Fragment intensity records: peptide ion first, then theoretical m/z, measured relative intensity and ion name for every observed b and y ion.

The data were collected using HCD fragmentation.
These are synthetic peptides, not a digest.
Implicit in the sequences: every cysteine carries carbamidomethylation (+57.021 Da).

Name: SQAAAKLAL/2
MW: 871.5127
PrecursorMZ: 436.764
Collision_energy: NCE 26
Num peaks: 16
132.10 184 y1
203.14 92 y2
216.10 975 b2
287.14 249 b3
293.70 15 y6(2+)
358.17 41 b4
371.22 33 b8(2+)
393.25 29 y8(2+)
429.21 37 b5
444.32 65 y4
515.36 200 y5
557.30 21 b6
586.39 345 y6
657.43 999 y7
670.39 80 b7
741.43 118 b8

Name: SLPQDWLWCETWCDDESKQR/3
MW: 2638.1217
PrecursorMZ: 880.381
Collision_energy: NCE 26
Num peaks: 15
175.12 62 y1
201.12 216 b2
612.26 46 y9(2+)
662.78 72 y10(2+)
727.30 68 y11(2+)
762.37 60 y6
807.32 209 y12(2+)
877.40 63 y7
900.36 527 y13(2+)
956.90 337 y14(2+)
1037.43 123 y8
1049.94 253 y15(2+)
1107.45 649 y16(2+)
1171.48 181 y17(2+)
1220.01 999 y18(2+)

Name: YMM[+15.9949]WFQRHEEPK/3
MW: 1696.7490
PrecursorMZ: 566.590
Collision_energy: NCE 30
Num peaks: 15
147.11 195 y1
244.17 909 y2
295.11 176 b2
442.15 101 b3
462.24 47 y7(2+)
502.25 31 y4
530.23 28 b7(2+)
535.77 168 y8(2+)
628.81 631 y9(2+)
639.31 32 y5
663.28 115 b9(2+)
702.33 999 y10(2+)
727.80 183 b10(2+)
767.85 718 y11(2+)
923.47 39 y7

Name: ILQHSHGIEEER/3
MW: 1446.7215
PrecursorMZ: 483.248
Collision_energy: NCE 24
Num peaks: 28
175.12 51 y1
227.18 230 b2
304.16 123 y2
338.17 7 y5(2+)
355.23 32 b3
358.70 93 b6(2+)
366.68 15 y6(2+)
387.21 115 b7(2+)
433.20 54 y3
435.21 40 y7(2+)
443.75 68 b8(2+)
478.73 130 y8(2+)
492.29 18 b4
508.27 34 b9(2+)
547.25 432 y9(2+)
562.25 193 y4
572.79 69 b10(2+)
579.32 8 b5
611.28 711 y10(2+)
637.31 13 b11(2+)
667.83 999 y11(2+)
675.33 41 y5
716.38 19 b6
732.35 168 y6
773.41 27 b7
869.41 56 y7
956.44 71 y8
1093.50 12 y9

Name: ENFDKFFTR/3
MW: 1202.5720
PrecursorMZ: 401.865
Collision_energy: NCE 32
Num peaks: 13
175.12 466 y1
212.12 30 y3(2+)
244.09 11 b2
276.17 665 y2
285.66 16 y4(2+)
349.70 160 y5(2+)
407.22 162 y6(2+)
423.24 999 y3
480.75 127 y7(2+)
537.77 22 y8(2+)
570.30 862 y4
698.40 153 y5
813.43 178 y6

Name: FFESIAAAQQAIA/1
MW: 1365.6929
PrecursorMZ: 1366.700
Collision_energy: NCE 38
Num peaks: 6
203.14 43 y2
295.14 999 b2
424.19 401 b3
511.22 312 b4
624.30 35 b5
695.34 56 b6

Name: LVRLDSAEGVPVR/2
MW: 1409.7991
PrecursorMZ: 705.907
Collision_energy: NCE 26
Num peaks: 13
175.12 845 y1
274.19 560 y2
369.26 136 b3
371.24 417 y3
527.33 491 y5
597.37 999 b5
599.83 123 y11(2+)
649.36 124 y12(2+)
814.44 997 y8
884.48 500 b8
1040.57 609 b10
1042.55 321 y10
1236.69 244 b12

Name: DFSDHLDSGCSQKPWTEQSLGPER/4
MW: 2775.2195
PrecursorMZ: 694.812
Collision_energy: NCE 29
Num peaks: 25
175.12 177 y1
263.10 74 b2
350.13 38 b3
401.21 243 y3
458.23 999 y8(2+)
458.24 999 y4
571.32 337 y5
602.22 54 b5
658.35 507 y6
714.37 73 y12(2+)
715.30 96 b6
735.98 55 b19(3+)
778.40 64 y13(2+)
786.41 274 y7
821.91 74 y14(2+)
830.33 109 b7
880.87 57 b15(2+)
917.36 49 b8
931.39 110 b16(2+)
974.39 55 b9
995.92 105 b17(2+)
1059.94 54 b18(2+)
1134.42 63 b10
1349.51 89 b12
1477.60 43 b13

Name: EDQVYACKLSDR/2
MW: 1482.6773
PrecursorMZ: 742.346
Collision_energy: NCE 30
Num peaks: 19
175.12 167 y1
290.15 28 y2
373.14 449 b3
377.18 128 y3
472.20 151 b4
490.26 122 y4
506.75 93 y8(2+)
556.28 86 y9(2+)
618.36 97 y5
620.31 236 y10(2+)
635.27 74 b5
677.82 90 y11(2+)
706.30 23 b6
778.39 244 y6
849.42 534 y7
1012.49 999 y8
1107.51 25 b9
1111.56 231 y9
1309.57 28 b11

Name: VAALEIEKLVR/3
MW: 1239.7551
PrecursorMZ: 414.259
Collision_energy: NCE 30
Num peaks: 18
171.11 437 b2
175.12 214 y1
242.15 22 b3
258.19 21 y4(2+)
274.19 114 y2
322.71 12 y5(2+)
379.25 196 y6(2+)
387.27 242 y3
443.77 359 y7(2+)
500.31 749 y8(2+)
515.37 430 y4
535.83 898 y9(2+)
571.35 999 y10(2+)
644.41 892 y5
757.49 930 y6
886.54 948 y7
967.58 17 b9
999.62 199 y8

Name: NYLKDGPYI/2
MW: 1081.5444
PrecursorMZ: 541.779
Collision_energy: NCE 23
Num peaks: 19
132.10 180 y1
278.11 381 b2
295.17 33 y2
346.17 6 b6(2+)
391.20 137 b3
392.22 31 y3
394.70 52 b7(2+)
403.23 9 y7(2+)
449.24 19 y4
476.23 55 b8(2+)
484.76 83 y8(2+)
564.27 30 y5
634.32 12 b5
691.34 29 b6
692.36 346 y6
788.39 14 b7
805.45 999 y7
951.46 140 b8
968.51 39 y8

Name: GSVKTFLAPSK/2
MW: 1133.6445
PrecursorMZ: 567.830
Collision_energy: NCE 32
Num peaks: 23
145.06 32 b2
147.11 177 y1
234.14 191 y2
244.13 35 b3
331.20 999 y3
367.22 4 b7(2+)
372.22 43 b4
402.23 281 y4
402.73 8 b8(2+)
446.27 205 y8(2+)
473.27 77 b5
495.80 61 y9(2+)
515.32 104 y5
539.32 45 y10(2+)
620.34 63 b6
662.39 196 y6
733.42 93 b7
763.43 578 y7
804.46 264 b8
891.53 234 y8
901.51 16 b9
988.55 23 b10
990.60 31 y9

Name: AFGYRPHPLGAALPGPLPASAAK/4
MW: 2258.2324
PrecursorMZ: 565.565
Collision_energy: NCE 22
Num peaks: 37
147.11 5 y1
218.15 4 y2
219.11 7 b2
272.66 165 y6(2+)
289.19 3 y3
376.22 11 y4
377.73 291 y8(2+)
406.24 4 y9(2+)
415.21 3 b7(2+)
439.20 8 b4
447.26 19 y5
451.25 9 b13(3+)
454.76 721 y10(2+)
463.74 3 b8(2+)
483.60 22 b14(3+)
502.61 97 b15(3+)
511.31 8 y11(2+)
520.28 13 b9(2+)
534.96 49 b16(3+)
544.31 878 y6
572.65 11 b17(3+)
584.31 55 b11(2+)
595.30 3 b5
619.83 531 b12(2+)
657.39 54 y7
676.37 999 b13(2+)
681.05 2 y21(3+)
681.37 6 b21(3+)
692.35 3 b6
724.89 7 b14(2+)
753.40 917 b15(2+)
811.47 113 y9
829.41 16 b7
858.47 58 b17(2+)
908.52 40 y10
1238.64 2 b12
1351.73 8 b13